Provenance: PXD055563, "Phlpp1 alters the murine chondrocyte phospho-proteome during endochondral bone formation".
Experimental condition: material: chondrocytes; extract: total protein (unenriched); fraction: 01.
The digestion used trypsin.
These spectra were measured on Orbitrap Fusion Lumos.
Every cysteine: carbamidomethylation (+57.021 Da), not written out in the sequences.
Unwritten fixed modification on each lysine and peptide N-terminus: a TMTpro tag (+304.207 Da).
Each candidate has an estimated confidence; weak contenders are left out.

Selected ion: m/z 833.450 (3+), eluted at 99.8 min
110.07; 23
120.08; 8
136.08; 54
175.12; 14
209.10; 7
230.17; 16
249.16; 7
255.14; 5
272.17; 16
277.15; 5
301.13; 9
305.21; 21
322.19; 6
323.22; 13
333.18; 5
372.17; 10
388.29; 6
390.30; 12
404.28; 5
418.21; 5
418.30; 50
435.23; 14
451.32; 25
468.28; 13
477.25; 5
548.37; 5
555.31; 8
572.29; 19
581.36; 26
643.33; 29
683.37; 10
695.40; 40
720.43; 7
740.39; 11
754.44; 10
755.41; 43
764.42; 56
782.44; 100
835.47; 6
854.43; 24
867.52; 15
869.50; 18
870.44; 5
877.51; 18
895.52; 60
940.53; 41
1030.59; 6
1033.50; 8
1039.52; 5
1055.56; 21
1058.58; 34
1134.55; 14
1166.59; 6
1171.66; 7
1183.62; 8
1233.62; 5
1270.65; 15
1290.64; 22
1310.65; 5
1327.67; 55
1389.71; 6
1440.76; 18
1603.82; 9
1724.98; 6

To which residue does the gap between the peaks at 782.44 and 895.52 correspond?
Gap of 113.08 observed, consistent with residue mass 113.08 for leucine or isoleucine (L/I).

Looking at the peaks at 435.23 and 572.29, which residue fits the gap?
A gap of 137.06 fits histidine (H), residue mass 137.06.

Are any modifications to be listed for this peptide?
Modifications to report: none.

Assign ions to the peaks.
{"y1 +R": 175.12, "y2 +P": 272.17, "y3 +Y": 435.23, "y4 +H": 572.29, "y5 +A": 643.33, "y7 +LI": 869.50, "y8 +A": 940.53, "y9 +D": 1055.56, "y10 +Q": 1183.62, "y11 +S": 1270.65, "y12 +G": 1327.67, "y13 +I": 1440.76, "y14 +Y": 1603.82, "b1 +I": 418.30, "b2 +Y": 581.36, "b3 +N": 695.40, "b4 +S": 782.44, "b5 +I": 895.52, "b6 +Y": 1058.58, "b7 +I": 1171.66, "y2-NH3": 255.14, "y3-NH3": 418.21, "y10-NH3": 1166.59, "y12-NH3": 1310.65, "b4-H2O": 764.42, "b5-H2O": 877.51, "a1": 390.30, "a4": 754.44, "a5": 867.52, "a6": 1030.59, "int. AH": 209.10, "int. IY-CO": 249.16, "int. IY": 277.15, "int. HY": 301.13, "int. IAH": 322.19, "int. AHY": 372.17, "imm H": 110.07, "imm Y": 136.08, "intact tag": 305.21}

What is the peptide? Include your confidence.
IYNSIYIGSQDALIAHYPR
How sure: high, 99%